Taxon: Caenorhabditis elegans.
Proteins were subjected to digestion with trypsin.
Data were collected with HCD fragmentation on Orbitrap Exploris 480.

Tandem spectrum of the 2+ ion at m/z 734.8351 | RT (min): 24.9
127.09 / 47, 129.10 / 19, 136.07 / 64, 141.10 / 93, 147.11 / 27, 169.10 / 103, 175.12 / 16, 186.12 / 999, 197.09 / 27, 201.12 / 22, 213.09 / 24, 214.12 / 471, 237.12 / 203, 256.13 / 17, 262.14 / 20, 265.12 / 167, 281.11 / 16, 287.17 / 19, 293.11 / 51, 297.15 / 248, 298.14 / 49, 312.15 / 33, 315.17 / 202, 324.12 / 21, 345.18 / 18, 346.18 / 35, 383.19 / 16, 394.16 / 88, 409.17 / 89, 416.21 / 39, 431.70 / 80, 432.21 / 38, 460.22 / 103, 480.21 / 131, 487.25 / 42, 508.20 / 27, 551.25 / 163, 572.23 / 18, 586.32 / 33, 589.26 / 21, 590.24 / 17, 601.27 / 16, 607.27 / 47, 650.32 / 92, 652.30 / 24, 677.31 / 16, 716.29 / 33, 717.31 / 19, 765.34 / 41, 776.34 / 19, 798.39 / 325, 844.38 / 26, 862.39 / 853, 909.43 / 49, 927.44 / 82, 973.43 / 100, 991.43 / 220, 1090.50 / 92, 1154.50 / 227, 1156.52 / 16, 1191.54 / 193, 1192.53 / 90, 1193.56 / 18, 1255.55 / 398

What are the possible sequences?
NVTYEPDVAAM[+15.9949]DK, firm, 99%

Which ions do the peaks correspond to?
* 129.10 = y1-H2O
* 136.07 = immonium Y
* 147.11 = y1
* 186.12 = a2
* 197.09 = b2-NH3
* 201.12 = internal VT
* 213.09 = internal PD
* 214.12 = b2
* 237.12 = internal TY-CO
* 262.14 = y2
* 265.12 = internal TY
* 287.17 = a3
* 293.11 = internal YE
* 297.15 = b3-H2O
* 298.14 = b3-NH3
* 312.15 = internal PDV
* 315.17 = b3
* 345.18 = y3-CH4SO
* 383.19 = internal PDVA
* 394.16 = internal TYE
* 409.17 = y3
* 416.21 = y4-CH4SO
* 431.70 = y8++
* 460.22 = b4-H2O
* 480.21 = y4
* 487.25 = y5-CH4SO
* 551.25 = y5
* 586.32 = y6-CH4SO
* 589.26 = b5-H2O
* 590.24 = b5-NH3
* 607.27 = b5
* 650.32 = y6
* 765.34 = y7
* 798.39 = y8-CH4SO
* 844.38 = y8-H2O
* 862.39 = y8
* 927.44 = y9-CH4SO
* 973.43 = y9-H2O
* 991.43 = y9
* 1090.50 = y10-CH4SO
* 1154.50 = y10
* 1191.54 = y11-CH4SO
* 1255.55 = y11